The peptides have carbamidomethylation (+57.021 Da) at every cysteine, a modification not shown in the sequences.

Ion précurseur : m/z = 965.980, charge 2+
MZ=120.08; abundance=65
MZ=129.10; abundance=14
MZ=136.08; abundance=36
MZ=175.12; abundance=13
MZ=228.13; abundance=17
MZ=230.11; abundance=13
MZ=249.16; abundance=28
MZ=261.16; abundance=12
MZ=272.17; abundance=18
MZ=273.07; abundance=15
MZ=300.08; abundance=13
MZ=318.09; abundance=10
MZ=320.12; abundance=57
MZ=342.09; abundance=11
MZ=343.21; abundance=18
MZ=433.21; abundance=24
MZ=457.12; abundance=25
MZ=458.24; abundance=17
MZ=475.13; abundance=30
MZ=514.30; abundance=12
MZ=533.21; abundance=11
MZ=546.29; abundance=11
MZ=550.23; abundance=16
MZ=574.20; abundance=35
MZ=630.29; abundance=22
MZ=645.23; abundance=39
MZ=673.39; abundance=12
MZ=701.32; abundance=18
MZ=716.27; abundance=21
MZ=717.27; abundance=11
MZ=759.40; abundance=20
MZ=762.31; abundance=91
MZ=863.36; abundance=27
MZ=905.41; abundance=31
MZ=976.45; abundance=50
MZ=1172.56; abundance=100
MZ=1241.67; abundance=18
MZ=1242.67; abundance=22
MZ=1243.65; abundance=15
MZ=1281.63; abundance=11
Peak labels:
120.08 Imm-F
129.10 y(1)-H2O
228.13 LN internal
261.16 FL internal
320.12 b(3)
433.21 b(4)
533.21 y(4)-NH3
546.29 b(5)
550.23 y(4)
759.40 b(7)
762.31 y(6)
863.36 y(7)
976.45 y(8)
1172.56 y(10)
Suggested sequence: DGFLLNVPVLTPDQCDK
Estimated confidence: high, 99%
Modified residues: only the fixed ones
Calculated mass: 1929.9506 Da
Share of listed intensity explained: 50%
Bonds covered: 8 of 16
Order taken from the database: D1-F3, N6-V7, P8-V9, P12-D13, Q14-K17

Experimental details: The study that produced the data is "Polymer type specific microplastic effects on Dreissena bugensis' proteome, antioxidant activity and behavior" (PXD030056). Organism of origin: Dreissena rostriformis bugensis. Recorded for this sample: material: digestive gland. Proteins were proteolysed with trypsin. Measured on Q Exactive HF-X.